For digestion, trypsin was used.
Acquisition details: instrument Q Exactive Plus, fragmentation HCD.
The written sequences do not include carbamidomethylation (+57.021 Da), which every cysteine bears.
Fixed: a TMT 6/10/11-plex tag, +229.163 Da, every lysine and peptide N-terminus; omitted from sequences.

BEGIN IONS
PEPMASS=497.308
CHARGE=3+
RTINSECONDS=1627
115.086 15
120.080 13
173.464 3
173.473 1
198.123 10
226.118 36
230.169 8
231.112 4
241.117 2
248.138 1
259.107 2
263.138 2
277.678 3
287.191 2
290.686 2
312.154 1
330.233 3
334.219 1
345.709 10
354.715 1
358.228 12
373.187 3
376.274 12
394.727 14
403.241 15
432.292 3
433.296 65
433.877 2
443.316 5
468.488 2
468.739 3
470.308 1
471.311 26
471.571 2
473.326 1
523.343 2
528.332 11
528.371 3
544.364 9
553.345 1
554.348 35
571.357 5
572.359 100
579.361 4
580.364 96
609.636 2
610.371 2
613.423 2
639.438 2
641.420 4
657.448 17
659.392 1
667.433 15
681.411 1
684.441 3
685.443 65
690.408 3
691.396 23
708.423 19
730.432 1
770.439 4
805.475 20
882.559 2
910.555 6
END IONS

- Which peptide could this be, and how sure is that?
  GALTLPQFGK (confidence 0.99)

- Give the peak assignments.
  120.080 imm(F), 198.123 internal-PQ-CO, 226.118 internal-PQ, 230.169 whole tag, 287.191 b1, 290.686 y3 2+, 330.233 a2, 354.715 y4 2+, 358.228 b2, 373.187 internal-PQF, 376.274 y1, 394.727 y5-NH3 2+, 403.241 y5 2+, 433.296 y2, 443.316 a3, 471.311 b3, 544.364 a4, 554.348 b4-H2O, 572.359 b4, 580.364 y3, 657.448 a5, 667.433 b5-H2O, 685.443 b5, 690.408 y4-H2O, 691.396 y4-NH3, 708.423 y4, 805.475 y5, 882.559 a7, 910.555 b7